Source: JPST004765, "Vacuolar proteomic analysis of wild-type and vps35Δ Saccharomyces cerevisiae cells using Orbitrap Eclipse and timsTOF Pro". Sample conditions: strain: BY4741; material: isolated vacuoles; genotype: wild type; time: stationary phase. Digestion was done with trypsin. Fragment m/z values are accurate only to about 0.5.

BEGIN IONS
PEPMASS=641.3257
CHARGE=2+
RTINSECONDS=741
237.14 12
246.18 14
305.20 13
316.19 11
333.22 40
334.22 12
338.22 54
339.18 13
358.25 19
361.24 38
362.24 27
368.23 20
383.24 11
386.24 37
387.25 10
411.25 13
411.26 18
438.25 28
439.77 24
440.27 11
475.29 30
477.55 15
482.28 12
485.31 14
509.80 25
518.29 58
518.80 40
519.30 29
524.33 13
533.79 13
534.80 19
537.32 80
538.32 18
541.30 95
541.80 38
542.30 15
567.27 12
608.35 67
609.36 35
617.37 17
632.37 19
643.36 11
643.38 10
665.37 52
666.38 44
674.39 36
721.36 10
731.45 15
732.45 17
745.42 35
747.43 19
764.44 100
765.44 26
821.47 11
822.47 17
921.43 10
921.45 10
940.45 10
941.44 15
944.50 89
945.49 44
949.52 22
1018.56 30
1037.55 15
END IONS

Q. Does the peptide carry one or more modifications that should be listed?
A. None to report.

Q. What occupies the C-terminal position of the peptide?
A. Asparagine, N.

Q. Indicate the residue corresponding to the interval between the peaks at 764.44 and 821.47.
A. Here the gap is 57.03, a match for glycine (G) with its residue mass of 57.02.

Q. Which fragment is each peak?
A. 246.18 y2 +LN | 333.22 y3 +S | 518.29 y6 +GGA | 617.37 y7 +V | 674.39 y8 +G | 745.42 y9 +A | 339.18 b3 +HSN | 438.25 b4 +V | 537.32 b5 +V | 608.35 b6 +A | 665.37 b7 +G | 764.44 b8 +V | 821.47 b9 +G | 949.52 b11 +GA | 518.80 b12^2+ +S | 316.19 y3-NH3 | 747.43 b8-NH3 | 1018.56 b12-H2O | 632.37 precursor-H2O^2+ | 538.32 b5 13C | 609.36 b6 13C | 765.44 b8 13C

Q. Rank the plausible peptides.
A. HSNVVAGVGGASLN - probable, 90%

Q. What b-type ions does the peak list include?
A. b3, b4, b5, b6, b7, b8, b9, b11 and b12.